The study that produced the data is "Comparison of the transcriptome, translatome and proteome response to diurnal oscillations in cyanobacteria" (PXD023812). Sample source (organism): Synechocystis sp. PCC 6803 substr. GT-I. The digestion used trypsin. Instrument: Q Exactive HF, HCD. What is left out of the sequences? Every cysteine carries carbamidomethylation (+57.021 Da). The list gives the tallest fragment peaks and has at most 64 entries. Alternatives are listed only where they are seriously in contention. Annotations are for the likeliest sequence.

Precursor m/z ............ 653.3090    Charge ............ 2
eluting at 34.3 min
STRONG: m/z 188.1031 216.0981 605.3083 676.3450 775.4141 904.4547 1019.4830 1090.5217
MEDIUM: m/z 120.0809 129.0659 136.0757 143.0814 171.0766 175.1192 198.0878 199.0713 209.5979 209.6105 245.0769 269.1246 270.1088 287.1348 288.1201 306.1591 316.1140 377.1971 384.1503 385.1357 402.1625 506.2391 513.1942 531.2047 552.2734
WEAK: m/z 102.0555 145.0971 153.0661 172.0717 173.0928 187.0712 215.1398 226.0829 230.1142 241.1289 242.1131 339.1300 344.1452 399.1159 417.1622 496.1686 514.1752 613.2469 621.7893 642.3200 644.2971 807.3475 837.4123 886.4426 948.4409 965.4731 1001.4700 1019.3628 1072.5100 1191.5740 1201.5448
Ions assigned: 175.1192 (y1), 306.1591 (y2), 377.1971 (y3), 506.2391 (y4), 605.3083 (y5), 676.3450 (y6), 775.4141 (y7), 904.4547 (y8), 1019.4830 (y9), 1090.5217 (y10), 1191.5740 (y11), 216.0981 (b2), 287.1348 (b3), 402.1625 (b4), 531.2047 (b5), 886.4426 (y8-H2O), 1001.4700 (y9-H2O), 1072.5100 (y10-H2O), 198.0878 (b2-H2O), 199.0713 (b2-NH3), 269.1246 (b3-H2O), 270.1088 (b3-NH3), 384.1503 (b4-H2O), 385.1357 (b4-NH3), 513.1942 (b5-H2O), 514.1752 (b5-NH3), 613.2469 (b6-NH3), 188.1031 (a2), 145.0971 (int TA-CO), 173.0928 (int TA), 187.0712 (int AD), 245.0769 (int DQ[Deamidated]), 288.1201 (int TAD), 316.1140 (int ADQ[Deamidated]), 344.1452 (int DQ[Deamidated]V), 417.1622 (int TADQ[Deamidated]), 102.0555 (Imm-E)
Sequence: NTADQ[Deamidated]VAVEAMR (prob. 99%)
Chemical formula: C52H88N16O21S
Precursor mass error: +0.3 ppm
Bond coverage: 11 of 11
Protein's organism: Synechocystis sp.
Order not fixed by the main ion series: none